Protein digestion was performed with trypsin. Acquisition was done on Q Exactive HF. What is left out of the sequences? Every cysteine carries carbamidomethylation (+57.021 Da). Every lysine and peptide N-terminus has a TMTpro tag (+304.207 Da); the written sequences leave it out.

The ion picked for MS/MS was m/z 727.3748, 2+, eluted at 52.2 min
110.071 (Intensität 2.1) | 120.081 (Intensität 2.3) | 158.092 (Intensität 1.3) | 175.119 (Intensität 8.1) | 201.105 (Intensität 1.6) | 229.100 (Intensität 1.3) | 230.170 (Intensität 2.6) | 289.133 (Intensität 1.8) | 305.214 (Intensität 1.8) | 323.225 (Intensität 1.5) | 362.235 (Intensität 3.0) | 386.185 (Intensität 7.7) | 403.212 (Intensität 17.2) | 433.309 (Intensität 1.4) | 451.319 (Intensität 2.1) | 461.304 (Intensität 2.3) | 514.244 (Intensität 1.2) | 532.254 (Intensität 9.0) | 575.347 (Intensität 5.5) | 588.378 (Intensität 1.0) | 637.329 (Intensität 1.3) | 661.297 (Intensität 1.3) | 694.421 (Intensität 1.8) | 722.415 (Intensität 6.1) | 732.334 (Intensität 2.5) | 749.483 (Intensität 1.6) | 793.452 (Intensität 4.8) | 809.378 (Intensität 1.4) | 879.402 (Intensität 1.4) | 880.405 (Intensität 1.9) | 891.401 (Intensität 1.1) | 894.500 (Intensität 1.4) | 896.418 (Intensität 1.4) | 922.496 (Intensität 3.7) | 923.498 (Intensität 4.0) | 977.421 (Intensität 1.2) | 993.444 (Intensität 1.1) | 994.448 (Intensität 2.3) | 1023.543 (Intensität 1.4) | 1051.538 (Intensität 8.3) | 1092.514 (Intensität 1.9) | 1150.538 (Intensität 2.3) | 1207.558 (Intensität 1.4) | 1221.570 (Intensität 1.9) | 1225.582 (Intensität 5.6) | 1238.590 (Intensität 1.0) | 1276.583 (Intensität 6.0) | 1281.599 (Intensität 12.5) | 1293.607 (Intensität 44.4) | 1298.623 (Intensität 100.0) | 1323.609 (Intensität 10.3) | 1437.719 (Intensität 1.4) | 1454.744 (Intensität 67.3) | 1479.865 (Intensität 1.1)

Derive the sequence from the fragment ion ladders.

Precursor (2+) at m/z 727.3748: neutral mass 1452.735 Da.

y ladder (C-terminus first), start = water + proton (19.018):
y1 175.119: +156.101 = R
y3 403.212: +228.093 = a gap that could be D + L/I, or E + V, or M + P, or N + N
y4 532.254: +129.042 = E
y5 661.297: +129.043 = E
y6 732.334: +71.037 = A
y7 879.402: +147.068 = F
y8 993.444: +114.042 = N
y9 1092.514: +99.070 = V
From the final y ion to the full peptide (MH+): 361.23 = G with the terminal +304.21

The b series goes from the N-terminus, and its starting value is a proton (1.007):
b1 362.235: +361.228 = G with the terminal +304.21
b2 461.304: +99.069 = V
b3 575.347: +114.043 = N
b4 722.415: +147.068 = F
b5 793.452: +71.037 = A
b6 922.496: +129.044 = E
b7 1051.538: +129.042 = E
The gap from the last b ion to the whole peptide (MH+, less water) is 384.19, which corresponds to an unread stretch

Partial sequence: GVNFAEE[228.093 Da]R.

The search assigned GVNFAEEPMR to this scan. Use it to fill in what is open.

PM weighs 228.093, for the gap of 228.093.
Whole peptide: calculated 1452.736 Da, measured 1452.735.

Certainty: confident, 99%
Matched peaks: 120.081 is Imm-F, 158.092 is y1-NH3, 175.119 is y1, 289.133 is y2-NH3, 305.214 is whole tag, 362.235 is b1, 386.185 is y3-NH3, 403.212 is y3, 433.309 is a2, 461.304 is b2, 514.244 is y4-H2O, 532.254 is y4, 575.347 is b3, 661.297 is y5, 694.421 is a4, 722.415 is b4, 732.334 is y6, 793.452 is b5, 879.402 is y7, 894.500 is a6, 922.496 is b6, 923.498 is b6 M+1, 993.444 is y8, 1023.543 is a7, 1051.538 is b7, 1092.514 is y9